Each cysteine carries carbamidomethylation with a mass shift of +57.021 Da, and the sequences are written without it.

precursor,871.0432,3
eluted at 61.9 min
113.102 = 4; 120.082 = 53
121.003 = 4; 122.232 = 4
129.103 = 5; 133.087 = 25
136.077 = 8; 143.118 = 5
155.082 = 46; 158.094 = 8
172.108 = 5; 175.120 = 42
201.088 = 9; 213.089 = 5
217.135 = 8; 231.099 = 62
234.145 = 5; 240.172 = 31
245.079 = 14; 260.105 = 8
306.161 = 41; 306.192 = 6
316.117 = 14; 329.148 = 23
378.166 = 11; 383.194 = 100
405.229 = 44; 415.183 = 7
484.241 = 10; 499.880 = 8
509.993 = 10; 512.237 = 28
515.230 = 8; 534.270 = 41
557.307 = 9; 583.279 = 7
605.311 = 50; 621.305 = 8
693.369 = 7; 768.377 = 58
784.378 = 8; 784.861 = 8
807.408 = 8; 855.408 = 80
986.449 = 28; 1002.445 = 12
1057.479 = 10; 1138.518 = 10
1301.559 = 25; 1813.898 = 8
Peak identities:
175.12	y1
306.16	y2
405.23	y3
534.27	y4
605.31	y5
768.38	y6
855.41	y7
986.45	y8
1057.48	y9
1301.56	y11
784.86	y14++
158.09	y1-NH3
1002.45	y18-NH3++
245.08	b2-H2O
155.08	int PG
201.09	int EA
316.12	int DEA
329.15	int QEA
383.19	int PGID
415.18	int GIDE
512.24	int PGIDE
583.28	int PGIDEA
120.08	imm(F)
136.08	imm(Y)
Candidate: MMQEAM(ox)SAFPGIDEAMSYAEVMR (low, 50%); MM(ox)QEAMSAFPGIDEAMSYAEVMR (very low, 25%); M(ox)MQEAMSAFPGIDEAMSYAEVMR (very low, 20%)
Positional isomers that this scan does not fully resolve.
Protein match: ATPase GET3 (GET3, O43681); Position in protein: 131-153

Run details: Taxonomy: Homo sapiens. Proteolysis was carried out with trypsin. Acquired with HCD fragmentation.